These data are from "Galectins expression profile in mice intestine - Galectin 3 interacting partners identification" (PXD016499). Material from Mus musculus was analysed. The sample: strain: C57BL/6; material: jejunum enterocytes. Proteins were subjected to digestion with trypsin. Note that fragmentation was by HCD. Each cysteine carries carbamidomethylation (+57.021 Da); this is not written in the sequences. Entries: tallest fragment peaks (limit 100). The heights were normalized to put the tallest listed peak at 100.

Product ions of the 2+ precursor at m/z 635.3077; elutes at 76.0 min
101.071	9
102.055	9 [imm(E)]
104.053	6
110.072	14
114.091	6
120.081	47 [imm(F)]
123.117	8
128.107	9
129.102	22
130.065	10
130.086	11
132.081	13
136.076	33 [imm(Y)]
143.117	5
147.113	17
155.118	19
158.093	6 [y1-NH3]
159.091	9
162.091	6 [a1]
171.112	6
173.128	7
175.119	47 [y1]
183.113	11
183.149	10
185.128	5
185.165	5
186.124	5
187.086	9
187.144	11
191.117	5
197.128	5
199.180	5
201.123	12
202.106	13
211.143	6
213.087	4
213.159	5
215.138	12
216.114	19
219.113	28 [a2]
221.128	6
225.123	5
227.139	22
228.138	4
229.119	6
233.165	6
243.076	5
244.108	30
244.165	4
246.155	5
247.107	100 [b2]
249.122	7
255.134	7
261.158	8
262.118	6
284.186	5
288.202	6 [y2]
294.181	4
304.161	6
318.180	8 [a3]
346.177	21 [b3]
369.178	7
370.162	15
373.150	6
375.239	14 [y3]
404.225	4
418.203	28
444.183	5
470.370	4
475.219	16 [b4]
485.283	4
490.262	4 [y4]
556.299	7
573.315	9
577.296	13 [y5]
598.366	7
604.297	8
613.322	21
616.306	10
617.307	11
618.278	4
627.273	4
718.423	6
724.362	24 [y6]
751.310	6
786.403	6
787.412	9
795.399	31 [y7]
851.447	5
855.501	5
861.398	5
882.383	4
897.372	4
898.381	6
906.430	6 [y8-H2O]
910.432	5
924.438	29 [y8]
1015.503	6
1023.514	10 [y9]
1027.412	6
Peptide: [Delta:H(2)C(2)]-YGVEAFSDSLR
Est. probability: 90%
Modifications: an acetaldehyde adduct on the N-terminus; Calculated monoisotopic mass: 1268.6037 Da; Mass error: -2.3 ppm; Stretches of unproven order: Y1-G2